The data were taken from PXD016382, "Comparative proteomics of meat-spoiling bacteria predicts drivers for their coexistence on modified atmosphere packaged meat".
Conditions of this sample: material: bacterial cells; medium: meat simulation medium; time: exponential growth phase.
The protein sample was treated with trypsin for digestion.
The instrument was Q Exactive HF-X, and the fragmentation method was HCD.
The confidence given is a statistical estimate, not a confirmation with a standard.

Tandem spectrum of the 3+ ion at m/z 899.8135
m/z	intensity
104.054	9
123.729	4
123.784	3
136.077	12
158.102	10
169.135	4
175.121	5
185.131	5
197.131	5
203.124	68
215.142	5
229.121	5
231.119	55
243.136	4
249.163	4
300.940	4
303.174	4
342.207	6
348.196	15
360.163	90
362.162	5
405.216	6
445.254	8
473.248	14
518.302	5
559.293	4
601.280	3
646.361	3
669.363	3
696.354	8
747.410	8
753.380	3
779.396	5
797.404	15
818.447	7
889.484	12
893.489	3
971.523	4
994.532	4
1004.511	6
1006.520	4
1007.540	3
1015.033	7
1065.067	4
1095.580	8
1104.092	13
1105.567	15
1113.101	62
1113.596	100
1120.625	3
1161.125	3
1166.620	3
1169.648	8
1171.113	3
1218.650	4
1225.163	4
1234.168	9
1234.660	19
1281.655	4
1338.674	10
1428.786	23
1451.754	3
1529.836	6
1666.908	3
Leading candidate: MVELPVSGAFHTPLLTDAATQLTER [high]
Formula: C119H193N31O38S | Mass error: +12.7 ppm | Intensity explained: 80% | Cleavages seen: 18 of 24 | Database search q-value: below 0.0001 | Order not fixed by the main ion series: M1-V2, P5-V6, G8-F10, P13-L14, T23-E24
Explained peaks: immonium M = 104.054 | int PV-CO = 169.135 | y1 = 175.121 | int PV = 197.131 | a2 = 203.124 | int LT = 215.142 | int VE = 229.121 | b2 = 231.119 | int EL = 243.136 | int VEL = 342.207 | b3 = 360.163 | y3 = 405.216 | a4 = 445.254 | b4 = 473.248 | y4 = 518.302 | int PVSGAF = 559.293 | y5 = 646.361 | y6 = 747.410 | y7 = 818.447 | y8 = 889.484 | y18++ = 971.523 | y9 = 1004.511 | y19-NH3++ = 1006.520 | y19++ = 1015.033 | y21-H2O++ = 1104.092 | y10 = 1105.567 | y21++ = 1113.101 | y21++ iso1 = 1113.596 | y22-NH3++ = 1161.125 | y22++ = 1169.648 | y11 = 1218.650 | y23-H2O++ = 1225.163 | y23++ = 1234.168 | y23++ iso1 = 1234.660 | y13 = 1428.786 | y14 = 1529.836 | y15 = 1666.908
Looks chimeric with: ALYLGDATTSIEAAFGAK/2 at m/z 899.97, with b2 = 185.131 | b3 = 348.196 | y9 = 893.489 | y10 = 994.532 | y11 = 1095.580 | y12 = 1166.620 | y13 = 1281.655 | y14 = 1338.674 | y15 = 1451.754